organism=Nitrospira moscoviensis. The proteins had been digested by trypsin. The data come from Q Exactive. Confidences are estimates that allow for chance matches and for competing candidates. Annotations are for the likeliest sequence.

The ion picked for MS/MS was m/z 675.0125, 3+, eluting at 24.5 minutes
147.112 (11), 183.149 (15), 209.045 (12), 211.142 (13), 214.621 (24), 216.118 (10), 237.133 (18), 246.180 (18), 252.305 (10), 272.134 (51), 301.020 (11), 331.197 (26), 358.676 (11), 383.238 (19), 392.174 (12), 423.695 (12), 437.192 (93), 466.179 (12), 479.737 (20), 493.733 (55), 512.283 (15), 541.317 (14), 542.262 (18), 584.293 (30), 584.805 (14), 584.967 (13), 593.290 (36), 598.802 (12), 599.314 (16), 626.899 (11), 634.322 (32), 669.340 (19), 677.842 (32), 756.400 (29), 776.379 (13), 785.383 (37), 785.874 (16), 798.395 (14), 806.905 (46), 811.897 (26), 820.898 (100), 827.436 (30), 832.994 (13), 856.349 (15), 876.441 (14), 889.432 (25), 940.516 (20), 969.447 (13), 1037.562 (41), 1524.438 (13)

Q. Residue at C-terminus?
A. Lysine [K].

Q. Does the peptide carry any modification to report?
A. No, nothing to report.

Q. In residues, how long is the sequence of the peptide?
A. Length: 18 residues.

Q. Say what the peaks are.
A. {"y1+": 147.112, "y2+": 246.180, "y3+": 383.238, "y5+": 541.317, "y7+": 756.400, "y8+": 827.436, "y9+": 940.516, "y10+": 1037.562, "y15++": 798.395, "b3++": 214.621, "b4++": 272.134, "b7++": 437.192, "b8++": 493.733, "b9++": 542.262, "b10++": 598.802, "b11++": 634.322, "b12++": 677.842, "b14++": 785.383, "b15++": 820.898, "b16++": 889.432, "b7-NH3+": 856.349, "b8-NH3+": 969.447, "b14-H2O++": 776.379, "b15-H2O++": 811.897, "p-NH3+++": 669.340, "int(LP-CO)": 183.149, "int(LP)": 211.142, "int(HV)": 237.133}

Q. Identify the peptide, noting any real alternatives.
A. RRDDNSELPLASQSAHVK (prob. 99%)